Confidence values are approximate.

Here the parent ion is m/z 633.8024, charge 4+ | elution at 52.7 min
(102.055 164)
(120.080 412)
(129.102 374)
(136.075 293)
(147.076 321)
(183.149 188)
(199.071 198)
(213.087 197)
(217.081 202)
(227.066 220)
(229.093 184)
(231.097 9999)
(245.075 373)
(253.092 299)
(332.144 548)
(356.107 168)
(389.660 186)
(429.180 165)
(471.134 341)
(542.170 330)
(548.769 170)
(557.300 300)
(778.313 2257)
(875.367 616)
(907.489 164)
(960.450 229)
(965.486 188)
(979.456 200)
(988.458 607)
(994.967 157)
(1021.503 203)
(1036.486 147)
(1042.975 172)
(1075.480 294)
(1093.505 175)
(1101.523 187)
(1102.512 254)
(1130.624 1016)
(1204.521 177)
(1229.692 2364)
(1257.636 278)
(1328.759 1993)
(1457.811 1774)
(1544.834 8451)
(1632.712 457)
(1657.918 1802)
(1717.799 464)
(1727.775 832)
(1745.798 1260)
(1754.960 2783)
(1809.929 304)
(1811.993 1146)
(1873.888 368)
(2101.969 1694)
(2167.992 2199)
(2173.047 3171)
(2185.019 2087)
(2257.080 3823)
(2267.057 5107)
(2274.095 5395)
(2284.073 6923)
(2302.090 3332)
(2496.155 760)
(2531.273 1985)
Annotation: 231.10 -> y(2) +PD, 332.14 -> y(3) +T, 1809.93 -> y(15), 245.08 -> b(2) +ED, 1632.71 -> b(13), 1745.80 -> b(14) +I, 1873.89 -> b(15) +K, 2101.97 -> b(17) +NN, 2302.09 -> b(19) +VT, 213.09 -> y(2)-H2O, 227.07 -> b(2)-H2O, 356.11 -> b(3)-H2O, 471.13 -> b(4)-H2O, 542.17 -> b(5)-H2O, 1727.78 -> b(14)-H2O, 1042.98 -> b(17)-NH3^2, 2284.07 -> b(19)-H2O, 102.06 -> a(1), 217.08 -> a(2), 1717.80 -> a(14), 2274.10 -> a(19), 120.08 -> imm(F), 136.08 -> imm(Y)
Peptide candidates: {"EDEDAYKKQFSQYIKNNVTPD": "strong, 90%"}
Modifications: none; Molecular formula: C111H166N28O40; Mass error: -0.4 ppm; Explained intensity: 41%; Bonds covered: 8 of 20; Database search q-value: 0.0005; Observed mass: 2531.180 Da; Order taken from the database: E1-D2, E3-Y6, K7-Y13, P20-D21
Further peaks fit a co-eluting peptide: DHFSSFGPISEVVVVKDRETQR/4 at m/z 633.83, with 253.09 -> b(2), 778.31 -> b(7), 875.37 -> b(8), 1075.48 -> b(10), 1130.62 -> y(9), 1204.52 -> b(11), 1229.69 -> y(10), 1328.76 -> y(11), 1544.83 -> y(13), 1657.92 -> y(14), 1754.96 -> y(15), 1811.99 -> y(16)

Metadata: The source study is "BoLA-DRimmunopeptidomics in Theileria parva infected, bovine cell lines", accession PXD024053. The sample comes from Bos taurus. Protease: none.